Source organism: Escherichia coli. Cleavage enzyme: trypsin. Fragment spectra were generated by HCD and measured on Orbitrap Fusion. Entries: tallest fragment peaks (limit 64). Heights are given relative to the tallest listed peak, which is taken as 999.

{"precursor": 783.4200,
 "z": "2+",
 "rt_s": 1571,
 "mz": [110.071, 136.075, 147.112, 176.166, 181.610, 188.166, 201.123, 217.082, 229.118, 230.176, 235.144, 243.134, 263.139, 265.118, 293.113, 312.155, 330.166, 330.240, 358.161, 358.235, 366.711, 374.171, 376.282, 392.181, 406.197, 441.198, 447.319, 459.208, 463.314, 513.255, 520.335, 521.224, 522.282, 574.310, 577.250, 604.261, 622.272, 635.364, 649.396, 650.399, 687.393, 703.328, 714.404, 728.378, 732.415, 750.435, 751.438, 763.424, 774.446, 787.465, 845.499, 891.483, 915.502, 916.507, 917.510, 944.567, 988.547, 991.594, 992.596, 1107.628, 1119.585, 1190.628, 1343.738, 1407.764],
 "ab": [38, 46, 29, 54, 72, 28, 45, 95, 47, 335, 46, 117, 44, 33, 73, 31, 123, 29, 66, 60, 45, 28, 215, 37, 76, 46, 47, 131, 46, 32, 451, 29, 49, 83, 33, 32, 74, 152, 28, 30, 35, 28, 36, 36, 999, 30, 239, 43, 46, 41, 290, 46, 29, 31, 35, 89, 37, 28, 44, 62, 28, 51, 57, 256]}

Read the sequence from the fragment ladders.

A precursor at m/z 783.4200 with charge 2+ means a neutral mass of 1564.825 Da.

The y ladder begins at 19.018 (water plus a proton) and is read from the C-terminus:
y1 376.282: +357.264 = K(+229.16)
y2 463.314: +87.032 = S
y3 520.335: +57.021 = G
y4 635.364: +115.029 = D
y5 732.415: +97.051 = P
y6 845.499: +113.084 = L/I
y7 944.567: +99.068 = V
y8 1107.628: +163.061 = Y
The whole peptide (MH+) lies 458.20 above the last y ion, matching a gap that this step does not resolve

b fragments, read from the N-terminus, starting with one proton (1.007):
b2 217.082: +216.075 = a gap that fits D + T, or E + S (order open)
b3 330.166: +113.084 = L/I
b4 459.208: +129.042 = E
b5 622.272: +163.064 = Y

Combined: {216.075}LEYVLPDGSK(tmt). These steps give only the mass of each gap. L stands for leucine or isoleucine, which have the same mass.

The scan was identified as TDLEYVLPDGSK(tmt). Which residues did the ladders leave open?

Gap 216.075 -> TD (216.075)
The peptide's calculated mass is 1564.819 Da.

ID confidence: very high
Assignments: immonium Y 136.075, int(DL-CO) 201.123, b2 217.082, int(DL) 229.118, int(YV-CO) 235.144, int(LE) 243.134, int(YV) 263.139, int(EY-CO) 265.118, int(EY) 293.113, b3-H2O 312.155, b3 330.166, int(DLE) 358.161, int(EYV-H2O) 374.171, y1 376.282, int(EYV) 392.181, int(LEY) 406.197, b4-H2O 441.198, b4 459.208, y2 463.314, y3 520.335, int(DLEY) 521.224, b5-H2O 604.261, b5 622.272, y4 635.364, b6-H2O 703.328, y5-H2O 714.404, y5 732.415, y6 845.499, y7 944.567, y8 1107.628